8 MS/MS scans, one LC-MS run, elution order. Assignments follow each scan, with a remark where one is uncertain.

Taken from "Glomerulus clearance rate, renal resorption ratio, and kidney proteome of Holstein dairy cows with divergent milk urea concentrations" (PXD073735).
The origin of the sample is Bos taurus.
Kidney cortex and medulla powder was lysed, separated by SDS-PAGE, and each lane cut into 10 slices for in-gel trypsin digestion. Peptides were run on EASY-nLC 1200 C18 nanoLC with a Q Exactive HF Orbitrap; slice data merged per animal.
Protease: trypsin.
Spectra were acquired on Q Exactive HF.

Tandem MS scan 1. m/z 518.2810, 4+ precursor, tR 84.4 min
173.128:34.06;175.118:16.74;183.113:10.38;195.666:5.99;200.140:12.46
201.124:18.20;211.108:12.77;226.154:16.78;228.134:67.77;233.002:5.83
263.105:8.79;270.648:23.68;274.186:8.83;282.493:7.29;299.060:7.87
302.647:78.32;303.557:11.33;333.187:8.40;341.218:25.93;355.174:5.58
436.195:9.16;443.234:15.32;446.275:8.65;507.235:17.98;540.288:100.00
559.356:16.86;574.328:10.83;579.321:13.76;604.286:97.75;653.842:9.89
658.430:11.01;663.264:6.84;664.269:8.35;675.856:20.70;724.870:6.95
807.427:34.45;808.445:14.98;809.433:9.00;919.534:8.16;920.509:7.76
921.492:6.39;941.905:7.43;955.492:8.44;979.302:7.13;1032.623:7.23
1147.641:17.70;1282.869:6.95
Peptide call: LNLPKPQQIDFAVPANM[Oxidation]R via the M+2 peak
Confidence in the match: confident, 99%
Other possibilities: nothing close
Peaks accounted for:
173.128:34.06 [unknown];175.118:16.74 [y1];183.113:10.38 [unknown];195.666:5.99 [unknown];200.140:12.46 [a2]
201.124:18.20 [unknown];211.108:12.77 [b2-17];226.154:16.78 [int(PK)];228.134:67.77 [b2];233.002:5.83 [unknown]
263.105:8.79 [unknown];270.648:23.68 [y5-64^2+];274.186:8.83 [unknown];282.493:7.29 [unknown];299.060:7.87 [unknown]
302.647:78.32 [y5^2+];303.557:11.33 [unknown];333.187:8.40 [unknown];341.218:25.93 [b3];355.174:5.58 [unknown]
436.195:9.16 [y3];443.234:15.32 [y4-64];446.275:8.65 [unknown];507.235:17.98 [y4];540.288:100.00 [y5-64]
559.356:16.86 [unknown];574.328:10.83 [b10^2+];579.321:13.76 [int(PKPQQ)];604.286:97.75 [y5];653.842:9.89 [unknown]
658.430:11.01 [unknown];663.264:6.84 [unknown];664.269:8.35 [unknown];675.856:20.70 [unknown];724.870:6.95 [unknown]
807.427:34.45 [unknown];808.445:14.98 [b15-17^2+];809.433:9.00 [unknown];919.534:8.16 [b8];920.509:7.76 [unknown]
921.492:6.39 [unknown];941.905:7.43 [unknown];955.492:8.44 [unknown];979.302:7.13 [unknown];1032.623:7.23 [b9]
1147.641:17.70 [b10];1282.869:6.95 [unknown]

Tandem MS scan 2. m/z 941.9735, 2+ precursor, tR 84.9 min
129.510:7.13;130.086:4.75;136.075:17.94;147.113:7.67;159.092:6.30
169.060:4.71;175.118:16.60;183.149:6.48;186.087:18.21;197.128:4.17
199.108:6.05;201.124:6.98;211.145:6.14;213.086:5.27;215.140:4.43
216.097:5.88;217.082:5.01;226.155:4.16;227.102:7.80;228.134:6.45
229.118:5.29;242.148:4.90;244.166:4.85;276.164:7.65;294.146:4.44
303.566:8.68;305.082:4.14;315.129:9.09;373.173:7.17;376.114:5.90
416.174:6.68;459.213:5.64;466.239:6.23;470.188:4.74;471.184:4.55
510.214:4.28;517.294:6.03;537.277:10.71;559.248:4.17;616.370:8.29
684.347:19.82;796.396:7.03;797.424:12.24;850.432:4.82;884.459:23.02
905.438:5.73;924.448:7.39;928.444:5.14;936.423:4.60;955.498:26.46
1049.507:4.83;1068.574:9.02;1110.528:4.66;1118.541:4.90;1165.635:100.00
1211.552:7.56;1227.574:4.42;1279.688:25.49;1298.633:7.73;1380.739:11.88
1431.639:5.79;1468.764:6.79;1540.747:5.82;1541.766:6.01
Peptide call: GQETSTNPIASIFAW[Trp->Kynurenin]TR
Confidence in the match: fairly confident, 90%
Other possibilities: nothing close
Peaks accounted for:
129.510:7.13 [unknown];130.086:4.75 [unknown];136.075:17.94 [unknown];147.113:7.67 [unknown];159.092:6.30 [immonium W]
169.060:4.71 [b2-17];175.118:16.60 [y1];183.149:6.48 [int(PI-28)];186.087:18.21 [b2];197.128:4.17 [unknown]
199.108:6.05 [unknown];201.124:6.98 [int(SI)];211.145:6.14 [int(PI)];213.086:5.27 [unknown];215.140:4.43 [unknown]
216.097:5.88 [int(TN)];217.082:5.01 [unknown];226.155:4.16 [unknown];227.102:7.80 [unknown];228.134:6.45 [unknown]
229.118:5.29 [unknown];242.148:4.90 [unknown];244.166:4.85 [unknown];276.164:7.65 [y2];294.146:4.44 [unknown]
303.566:8.68 [unknown];305.082:4.14 [unknown];315.129:9.09 [b3];373.173:7.17 [unknown];376.114:5.90 [unknown]
416.174:6.68 [b4];459.213:5.64 [unknown];466.239:6.23 [y3];470.188:4.74 [unknown];471.184:4.55 [unknown]
510.214:4.28 [unknown];517.294:6.03 [unknown];537.277:10.71 [y4];559.248:4.17 [unknown];616.370:8.29 [unknown]
684.347:19.82 [y5];796.396:7.03 [unknown];797.424:12.24 [y6];850.432:4.82 [unknown];884.459:23.02 [y7]
905.438:5.73 [unknown];924.448:7.39 [unknown];928.444:5.14 [b9];936.423:4.60 [unknown];955.498:26.46 [y8]
1049.507:4.83 [unknown];1068.574:9.02 [y9];1110.528:4.66 [unknown];1118.541:4.90 [unknown];1165.635:100.00 [y10]
1211.552:7.56 [unknown];1227.574:4.42 [unknown];1279.688:25.49 [y11];1298.633:7.73 [unknown];1380.739:11.88 [y12]
1431.639:5.79 [unknown];1468.764:6.79 [unknown];1540.747:5.82 [unknown];1541.766:6.01 [unknown]

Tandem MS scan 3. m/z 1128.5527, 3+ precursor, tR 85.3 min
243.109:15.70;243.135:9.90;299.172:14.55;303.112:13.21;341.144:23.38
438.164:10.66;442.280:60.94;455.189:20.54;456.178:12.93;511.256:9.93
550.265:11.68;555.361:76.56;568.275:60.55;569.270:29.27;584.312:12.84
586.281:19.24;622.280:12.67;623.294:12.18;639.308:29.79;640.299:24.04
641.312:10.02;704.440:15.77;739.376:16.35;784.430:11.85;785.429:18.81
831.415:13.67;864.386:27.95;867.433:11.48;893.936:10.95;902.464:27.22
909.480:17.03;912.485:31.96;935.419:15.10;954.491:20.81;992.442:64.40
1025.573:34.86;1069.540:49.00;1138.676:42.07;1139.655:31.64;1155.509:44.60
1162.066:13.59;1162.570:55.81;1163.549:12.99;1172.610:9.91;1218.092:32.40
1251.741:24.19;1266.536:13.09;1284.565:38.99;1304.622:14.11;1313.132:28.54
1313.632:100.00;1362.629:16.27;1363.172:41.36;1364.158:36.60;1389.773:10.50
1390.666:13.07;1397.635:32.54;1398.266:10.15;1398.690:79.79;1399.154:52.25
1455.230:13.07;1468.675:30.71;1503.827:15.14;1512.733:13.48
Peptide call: ETGANLAVC[Propionamide]QWGFDDEAN[Deamidated]HLLLQNDLPAVR via the M+2 peak
Confidence in the match: fairly confident, 90%
Other possibilities: nothing close
Peaks accounted for:
243.109:15.70 [int(QN)];243.135:9.90 [unknown];299.172:14.55 [int(ANL)];303.112:13.21 [int(C[Propionamide]Q)];341.144:23.38 [b4-18]
438.164:10.66 [unknown];442.280:60.94 [y4];455.189:20.54 [b5-18];456.178:12.93 [b5-17];511.256:9.93 [unknown]
550.265:11.68 [unknown];555.361:76.56 [y5];568.275:60.55 [b6-18];569.270:29.27 [unknown];584.312:12.84 [unknown]
586.281:19.24 [b6];622.280:12.67 [unknown];623.294:12.18 [unknown];639.308:29.79 [b7-18];640.299:24.04 [b7-17]
641.312:10.02 [unknown];704.440:15.77 [unknown];739.376:16.35 [b8-17];784.430:11.85 [y7];785.429:18.81 [y7 13C]
831.415:13.67 [unknown];864.386:27.95 [unknown];867.433:11.48 [unknown];893.936:10.95 [unknown];902.464:27.22 [unknown]
909.480:17.03 [unknown];912.485:31.96 [y8];935.419:15.10 [unknown];954.491:20.81 [unknown];992.442:64.40 [unknown]
1025.573:34.86 [y9];1069.540:49.00 [y19^2+];1138.676:42.07 [y10];1139.655:31.64 [unknown];1155.509:44.60 [unknown]
1162.066:13.59 [unknown];1162.570:55.81 [y20^2+];1163.549:12.99 [unknown];1172.610:9.91 [unknown];1218.092:32.40 [y21-17^2+]
1251.741:24.19 [y11];1266.536:13.09 [unknown];1284.565:38.99 [b12-17];1304.622:14.11 [y22-18^2+];1313.132:28.54 [unknown]
1313.632:100.00 [y22^2+];1362.629:16.27 [unknown];1363.172:41.36 [y23^2+];1364.158:36.60 [unknown];1389.773:10.50 [unknown]
1390.666:13.07 [unknown];1397.635:32.54 [unknown];1398.266:10.15 [unknown];1398.690:79.79 [y24^2+];1399.154:52.25 [unknown]
1455.230:13.07 [y25^2+];1468.675:30.71 [unknown];1503.827:15.14 [y13];1512.733:13.48 [unknown]

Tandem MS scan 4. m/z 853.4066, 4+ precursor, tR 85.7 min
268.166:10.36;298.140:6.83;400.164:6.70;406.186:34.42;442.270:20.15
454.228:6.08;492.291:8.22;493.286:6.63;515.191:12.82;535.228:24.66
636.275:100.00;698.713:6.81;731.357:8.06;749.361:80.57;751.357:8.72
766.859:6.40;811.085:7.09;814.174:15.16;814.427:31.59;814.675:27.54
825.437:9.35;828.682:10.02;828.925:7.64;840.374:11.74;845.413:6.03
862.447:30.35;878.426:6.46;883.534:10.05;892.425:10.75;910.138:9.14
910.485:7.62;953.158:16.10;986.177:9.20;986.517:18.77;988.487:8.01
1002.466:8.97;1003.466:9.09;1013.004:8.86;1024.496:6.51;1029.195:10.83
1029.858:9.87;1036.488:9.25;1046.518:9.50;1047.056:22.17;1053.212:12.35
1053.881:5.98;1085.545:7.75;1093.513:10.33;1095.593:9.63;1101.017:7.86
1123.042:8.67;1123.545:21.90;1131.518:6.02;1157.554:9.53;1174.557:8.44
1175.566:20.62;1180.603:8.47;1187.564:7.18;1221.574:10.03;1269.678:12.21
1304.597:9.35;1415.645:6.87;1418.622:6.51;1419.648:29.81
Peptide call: AGLPC[Propionamide]QDLEFVQFHPTGIYGAGC[Propionamide]LITEGC[Propionamide]R via the M+2 peak
Confidence in the match: tentative, 50%
Other possibilities: AGLPC[Propionamide]Q[Deamidated]DLEFVQFHPTGIYGAGC[Propionamide]LITEGC[Propionamide]R via the M+1 peak [doubtful, 20%]; AGLPC[Propionamide]QDLEFVQ[Deamidated]FHPTGIYGAGC[Propionamide]LITEGC[Propionamide]R via the M+1 peak [doubtful, 20%]
A deamidated peptide is hard to tell from a heavier isotope of the unmodified one.
Peaks accounted for, taking the likeliest candidate:
268.166:10.36 [int(GLP)];298.140:6.83 [unknown];400.164:6.70 [int(PC[Propionamide]Q)];406.186:34.42 [y3];442.270:20.15 [unknown]
454.228:6.08 [unknown];492.291:8.22 [unknown];493.286:6.63 [unknown];515.191:12.82 [int(PC[Propionamide]QD)];535.228:24.66 [y4]
636.275:100.00 [y5];698.713:6.81 [unknown];731.357:8.06 [y6-18];749.361:80.57 [y6];751.357:8.72 [unknown]
766.859:6.40 [unknown];811.085:7.09 [unknown];814.174:15.16 [unknown];814.427:31.59 [unknown];814.675:27.54 [unknown]
825.437:9.35 [unknown];828.682:10.02 [unknown];828.925:7.64 [unknown];840.374:11.74 [unknown];845.413:6.03 [y7-17]
862.447:30.35 [y7];878.426:6.46 [unknown];883.534:10.05 [unknown];892.425:10.75 [unknown];910.138:9.14 [unknown]
910.485:7.62 [unknown];953.158:16.10 [unknown];986.177:9.20 [unknown];986.517:18.77 [unknown];988.487:8.01 [unknown]
1002.466:8.97 [unknown];1003.466:9.09 [unknown];1013.004:8.86 [b18^2+];1024.496:6.51 [unknown];1029.195:10.83 [unknown]
1029.858:9.87 [unknown];1036.488:9.25 [y8];1046.518:9.50 [unknown];1047.056:22.17 [unknown];1053.212:12.35 [unknown]
1053.881:5.98 [unknown];1085.545:7.75 [unknown];1093.513:10.33 [y9];1095.593:9.63 [unknown];1101.017:7.86 [unknown]
1123.042:8.67 [b20^2+];1123.545:21.90 [y20-18^2+];1131.518:6.02 [unknown];1157.554:9.53 [unknown];1174.557:8.44 [unknown]
1175.566:20.62 [unknown];1180.603:8.47 [unknown];1187.564:7.18 [unknown];1221.574:10.03 [y11];1269.678:12.21 [unknown]
1304.597:9.35 [unknown];1415.645:6.87 [unknown];1418.622:6.51 [unknown];1419.648:29.81 [unknown]

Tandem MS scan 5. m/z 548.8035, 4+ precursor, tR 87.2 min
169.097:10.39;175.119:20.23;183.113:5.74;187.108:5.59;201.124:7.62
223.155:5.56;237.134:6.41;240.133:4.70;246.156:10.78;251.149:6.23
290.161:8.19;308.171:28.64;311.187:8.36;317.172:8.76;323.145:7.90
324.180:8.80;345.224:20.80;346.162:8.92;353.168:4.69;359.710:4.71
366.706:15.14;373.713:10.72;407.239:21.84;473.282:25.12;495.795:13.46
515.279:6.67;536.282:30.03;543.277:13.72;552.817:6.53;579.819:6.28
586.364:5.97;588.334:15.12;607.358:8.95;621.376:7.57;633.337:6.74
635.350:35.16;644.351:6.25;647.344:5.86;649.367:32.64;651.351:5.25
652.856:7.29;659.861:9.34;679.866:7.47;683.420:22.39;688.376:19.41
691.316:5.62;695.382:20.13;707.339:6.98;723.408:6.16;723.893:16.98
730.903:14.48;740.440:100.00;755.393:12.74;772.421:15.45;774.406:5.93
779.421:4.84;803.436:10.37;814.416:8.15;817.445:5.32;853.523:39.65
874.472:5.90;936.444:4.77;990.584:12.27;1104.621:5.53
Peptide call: GIHVEVPAAE[Methyl]ANHLGPLQVAR
Confidence in the match: fairly confident, 90%
Other possibilities: nothing close
Peaks accounted for:
169.097:10.39 [int(PA)];175.119:20.23 [y1];183.113:5.74 [unknown];187.108:5.59 [unknown];201.124:7.62 [unknown]
223.155:5.56 [int(IH-28)];237.134:6.41 [int(HV)];240.133:4.70 [int(PAA)];246.156:10.78 [y2];251.149:6.23 [int(IH)]
290.161:8.19 [b3-18];308.171:28.64 [b3];311.187:8.36 [unknown];317.172:8.76 [unknown];323.145:7.90 [int(ANH)]
324.180:8.80 [unknown];345.224:20.80 [y3];346.162:8.92 [unknown];353.168:4.69 [unknown];359.710:4.71 [unknown]
366.706:15.14 [b7^2+];373.713:10.72 [unknown];407.239:21.84 [b4];473.282:25.12 [y4];495.795:13.46 [y9^2+]
515.279:6.67 [unknown];536.282:30.03 [b5];543.277:13.72 [unknown];552.817:6.53 [y10^2+];579.819:6.28 [y11-17^2+]
586.364:5.97 [y5];588.334:15.12 [y11^2+];607.358:8.95 [a6];621.376:7.57 [unknown];633.337:6.74 [unknown]
635.350:35.16 [b6];644.351:6.25 [unknown];647.344:5.86 [unknown];649.367:32.64 [unknown];651.351:5.25 [y12-17^2+]
652.856:7.29 [unknown];659.861:9.34 [y12^2+];679.866:7.47 [unknown];683.420:22.39 [y6];688.376:19.41 [unknown]
691.316:5.62 [unknown];695.382:20.13 [y13^2+];707.339:6.98 [unknown];723.408:6.16 [y7-17];723.893:16.98 [unknown]
730.903:14.48 [y14^2+];740.440:100.00 [y7];755.393:12.74 [b15^2+];772.421:15.45 [unknown];774.406:5.93 [unknown]
779.421:4.84 [y15^2+];803.436:10.37 [b8];814.416:8.15 [unknown];817.445:5.32 [unknown];853.523:39.65 [y8]
874.472:5.90 [b9];936.444:4.77 [unknown];990.584:12.27 [y9];1104.621:5.53 [y10]

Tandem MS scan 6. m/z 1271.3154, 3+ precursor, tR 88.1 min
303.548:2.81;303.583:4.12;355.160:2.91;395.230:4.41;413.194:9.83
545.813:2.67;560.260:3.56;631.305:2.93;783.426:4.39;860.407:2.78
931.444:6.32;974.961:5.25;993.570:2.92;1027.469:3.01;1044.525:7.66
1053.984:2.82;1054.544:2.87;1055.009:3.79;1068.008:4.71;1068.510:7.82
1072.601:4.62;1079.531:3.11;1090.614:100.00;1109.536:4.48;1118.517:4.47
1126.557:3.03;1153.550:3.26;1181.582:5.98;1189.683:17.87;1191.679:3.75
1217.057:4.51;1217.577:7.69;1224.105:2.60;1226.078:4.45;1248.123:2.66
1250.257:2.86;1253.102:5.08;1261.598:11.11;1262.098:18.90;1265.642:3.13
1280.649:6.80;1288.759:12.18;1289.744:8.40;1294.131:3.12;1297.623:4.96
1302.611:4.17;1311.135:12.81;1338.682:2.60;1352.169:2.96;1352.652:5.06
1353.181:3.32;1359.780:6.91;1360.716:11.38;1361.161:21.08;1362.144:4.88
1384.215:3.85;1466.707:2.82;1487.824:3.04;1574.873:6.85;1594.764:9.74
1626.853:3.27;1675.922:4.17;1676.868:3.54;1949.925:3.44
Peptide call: FQHFATQAIHVGQEPEQWTSQAVVPPISLSTTFK via the M+2 peak
Confidence in the match: confident, 99%
Other possibilities: nothing close
Peaks accounted for:
303.548:2.81 [unknown];303.583:4.12 [unknown];355.160:2.91 [int(QEP)];395.230:4.41 [y3];413.194:9.83 [b3]
545.813:2.67 [y10^2+];560.260:3.56 [b4];631.305:2.93 [b5];783.426:4.39 [y7];860.407:2.78 [b7]
931.444:6.32 [b8];974.961:5.25 [b17^2+];993.570:2.92 [y9];1027.469:3.01 [unknown];1044.525:7.66 [b9]
1053.984:2.82 [unknown];1054.544:2.87 [unknown];1055.009:3.79 [unknown];1068.008:4.71 [b18^2+];1068.510:7.82 [b18^2+ 13C]
1072.601:4.62 [y10-18];1079.531:3.11 [unknown];1090.614:100.00 [y10];1109.536:4.48 [b19-18^2+];1118.517:4.47 [b19^2+]
1126.557:3.03 [unknown];1153.550:3.26 [b20-17^2+];1181.582:5.98 [b10];1189.683:17.87 [y11];1191.679:3.75 [unknown]
1217.057:4.51 [b21-18^2+];1217.577:7.69 [b21-17^2+];1224.105:2.60 [unknown];1226.078:4.45 [b21^2+];1248.123:2.66 [unknown]
1250.257:2.86 [unknown];1253.102:5.08 [unknown];1261.598:11.11 [b22^2+];1262.098:18.90 [b22^2+ 13C];1265.642:3.13 [y23^2+]
1280.649:6.80 [b11];1288.759:12.18 [y12];1289.744:8.40 [unknown];1294.131:3.12 [unknown];1297.623:4.96 [unknown]
1302.611:4.17 [b23-17^2+];1311.135:12.81 [b23^2+];1338.682:2.60 [unknown];1352.169:2.96 [b24-17^2+];1352.652:5.06 [unknown]
1353.181:3.32 [unknown];1359.780:6.91 [y13];1360.716:11.38 [unknown];1361.161:21.08 [unknown];1362.144:4.88 [unknown]
1384.215:3.85 [unknown];1466.707:2.82 [unknown];1487.824:3.04 [unknown];1574.873:6.85 [y15];1594.764:9.74 [b14]
1626.853:3.27 [unknown];1675.922:4.17 [y16];1676.868:3.54 [unknown];1949.925:3.44 [unknown]

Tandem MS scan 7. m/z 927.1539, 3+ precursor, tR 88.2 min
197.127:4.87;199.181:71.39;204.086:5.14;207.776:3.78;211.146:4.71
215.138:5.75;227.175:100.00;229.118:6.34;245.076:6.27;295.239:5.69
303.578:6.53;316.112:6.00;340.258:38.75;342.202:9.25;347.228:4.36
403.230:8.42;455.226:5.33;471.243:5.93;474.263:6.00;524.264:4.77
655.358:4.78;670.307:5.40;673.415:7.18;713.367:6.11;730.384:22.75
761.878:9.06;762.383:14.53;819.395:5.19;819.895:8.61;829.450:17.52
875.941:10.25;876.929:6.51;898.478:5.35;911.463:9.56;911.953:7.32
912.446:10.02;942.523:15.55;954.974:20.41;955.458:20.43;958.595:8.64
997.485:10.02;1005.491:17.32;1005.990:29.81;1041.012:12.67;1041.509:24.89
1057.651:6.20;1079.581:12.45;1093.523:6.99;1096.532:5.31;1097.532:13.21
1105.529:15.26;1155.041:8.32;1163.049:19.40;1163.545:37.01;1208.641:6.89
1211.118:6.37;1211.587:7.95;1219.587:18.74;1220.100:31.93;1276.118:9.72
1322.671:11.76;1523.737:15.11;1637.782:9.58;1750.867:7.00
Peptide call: ILLLDEATSALDAENEHLVQQALDR via the M+2 peak
Confidence in the match: confident, 99%
Other possibilities: nothing close
Peaks accounted for:
197.127:4.87 [unknown];199.181:71.39 [a2];204.086:5.14 [unknown];207.776:3.78 [unknown];211.146:4.71 [unknown]
215.138:5.75 [unknown];227.175:100.00 [b2];229.118:6.34 [int(LD)];245.076:6.27 [int(DE)];295.239:5.69 [unknown]
303.578:6.53 [unknown];316.112:6.00 [int(DEA)];340.258:38.75 [b3];342.202:9.25 [int(LLD)];347.228:4.36 [unknown]
403.230:8.42 [y3];455.226:5.33 [unknown];471.243:5.93 [int(LLDE)];474.263:6.00 [y4];524.264:4.77 [unknown]
655.358:4.78 [unknown];670.307:5.40 [unknown];673.415:7.18 [unknown];713.367:6.11 [y6-17];730.384:22.75 [y6]
761.878:9.06 [y13^2+];762.383:14.53 [y13^2+ 13C];819.395:5.19 [y14^2+];819.895:8.61 [y14^2+ 13C];829.450:17.52 [y7]
875.941:10.25 [y15^2+];876.929:6.51 [unknown];898.478:5.35 [unknown];911.463:9.56 [y16^2+];911.953:7.32 [unknown]
912.446:10.02 [unknown];942.523:15.55 [y8];954.974:20.41 [y17^2+];955.458:20.43 [unknown];958.595:8.64 [unknown]
997.485:10.02 [unknown];1005.491:17.32 [y18^2+];1005.990:29.81 [y18^2+ 13C];1041.012:12.67 [y19^2+];1041.509:24.89 [y19^2+ 13C]
1057.651:6.20 [unknown];1079.581:12.45 [y9];1093.523:6.99 [unknown];1096.532:5.31 [y20-18^2+];1097.532:13.21 [unknown]
1105.529:15.26 [y20^2+];1155.041:8.32 [unknown];1163.049:19.40 [y21^2+];1163.545:37.01 [y21^2+ 13C];1208.641:6.89 [y10]
1211.118:6.37 [unknown];1211.587:7.95 [unknown];1219.587:18.74 [y22^2+];1220.100:31.93 [unknown];1276.118:9.72 [y23^2+]
1322.671:11.76 [y11];1523.737:15.11 [unknown];1637.782:9.58 [y14];1750.867:7.00 [y15]

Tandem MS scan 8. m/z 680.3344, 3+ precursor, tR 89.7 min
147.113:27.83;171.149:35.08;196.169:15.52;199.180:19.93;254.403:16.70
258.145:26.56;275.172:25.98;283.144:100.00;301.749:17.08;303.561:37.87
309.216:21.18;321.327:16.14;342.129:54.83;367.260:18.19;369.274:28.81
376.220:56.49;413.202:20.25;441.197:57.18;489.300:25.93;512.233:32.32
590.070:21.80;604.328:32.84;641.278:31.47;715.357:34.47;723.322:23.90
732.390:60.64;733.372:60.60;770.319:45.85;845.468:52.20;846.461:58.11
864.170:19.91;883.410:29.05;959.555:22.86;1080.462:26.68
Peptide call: FYPEDVAEELIQ[Deamidated]DITQK
Confidence in the match: leaning, 80%
Other possibilities: FYPEDVAEELIQDITQK via the M+1 peak [doubtful, 15%]
A deamidated peptide is hard to tell from a heavier isotope of the unmodified one.
Peaks accounted for, taking the likeliest candidate:
147.113:27.83 [y1];171.149:35.08 [unknown];196.169:15.52 [unknown];199.180:19.93 [unknown];254.403:16.70 [unknown]
258.145:26.56 [y2-17];275.172:25.98 [y2];283.144:100.00 [a2];301.749:17.08 [unknown];303.561:37.87 [unknown]
309.216:21.18 [unknown];321.327:16.14 [unknown];342.129:54.83 [int(PED)];367.260:18.19 [unknown];369.274:28.81 [unknown]
376.220:56.49 [y3];413.202:20.25 [unknown];441.197:57.18 [int(PEDV)];489.300:25.93 [y4];512.233:32.32 [int(PEDVA)]
590.070:21.80 [unknown];604.328:32.84 [y5];641.278:31.47 [int(PEDVAE)];715.357:34.47 [y6-18];723.322:23.90 [unknown]
732.390:60.64 [unknown];733.372:60.60 [y6];770.319:45.85 [unknown];845.468:52.20 [unknown];846.461:58.11 [y7]
864.170:19.91 [unknown];883.410:29.05 [unknown];959.555:22.86 [y8];1080.462:26.68 [b9]